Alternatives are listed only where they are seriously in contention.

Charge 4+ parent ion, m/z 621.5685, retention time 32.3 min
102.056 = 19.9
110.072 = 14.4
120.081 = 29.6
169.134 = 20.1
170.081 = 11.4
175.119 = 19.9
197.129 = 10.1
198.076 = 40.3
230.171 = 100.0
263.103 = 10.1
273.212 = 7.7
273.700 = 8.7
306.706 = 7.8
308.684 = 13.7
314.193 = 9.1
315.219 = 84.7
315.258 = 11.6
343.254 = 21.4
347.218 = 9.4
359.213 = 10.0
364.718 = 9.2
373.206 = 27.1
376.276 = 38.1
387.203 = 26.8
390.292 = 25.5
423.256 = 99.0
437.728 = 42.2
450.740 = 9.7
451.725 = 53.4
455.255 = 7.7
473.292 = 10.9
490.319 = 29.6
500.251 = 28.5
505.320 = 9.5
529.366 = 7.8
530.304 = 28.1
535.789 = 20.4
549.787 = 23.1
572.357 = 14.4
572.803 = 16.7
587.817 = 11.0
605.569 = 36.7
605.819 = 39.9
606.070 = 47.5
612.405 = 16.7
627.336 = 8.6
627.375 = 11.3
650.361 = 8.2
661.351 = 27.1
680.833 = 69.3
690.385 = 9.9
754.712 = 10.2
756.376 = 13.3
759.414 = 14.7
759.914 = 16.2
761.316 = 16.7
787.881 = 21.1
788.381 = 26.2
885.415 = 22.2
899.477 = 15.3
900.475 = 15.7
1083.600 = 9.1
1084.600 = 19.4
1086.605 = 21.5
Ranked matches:
1. [+229.1629]-EREEEPVFDVDSEM[+15.9949]R[+14.0157]K[+229.1629], 0.80
2. [+229.1629]-EREEEPVFDVDSE[+14.0157]M[+15.9949]RK[+229.1629], 0.05
Same sequence; the site is what is uncertain.
Protein match: Titin (Ttn, A2ASS6) | Taxon: Mus musculus
Matched peaks for the leading candidate: 102.056 -> E immonium | 120.081 -> F immonium | 230.171 -> intact tag | 273.700 -> y2^2 | 315.219 -> y3-CH4SO^2 | 347.218 -> y3^2 | 359.213 -> b1 | 376.276 -> y1 | 387.203 -> b4^2 | 423.256 -> y5-CH4SO^2 | 451.725 -> b5^2 | 455.255 -> y5^2 | 500.251 -> b6^2 | 529.366 -> y2-NH3 | 549.787 -> b7^2 | 605.569 -> precursor-CH4SO^4 | 605.819 -> precursor-CH4SO^4 isotope | 606.070 -> precursor-CH4SO^4 2nd isotope | 627.336 -> b3-NH3 | 680.833 -> b9^2 | 756.376 -> b4-NH3 | 787.881 -> b11^2 | 788.381 -> b11^2 isotope | 885.415 -> b5-NH3

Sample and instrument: Source organism: Mus musculus. Conditions of this sample: strain: C57BL/6 background; material: tibialis anterior muscle; health: mixed: healthy and Duchenne muscular dystrophy models; multiplexed genotypes: wild type, mdx, mdx52 (3 mice each); fraction: IEF fraction 49. The protein sample was treated with trypsin for digestion. The fragmentation method was HCD, and the measurements were made on Q Exactive.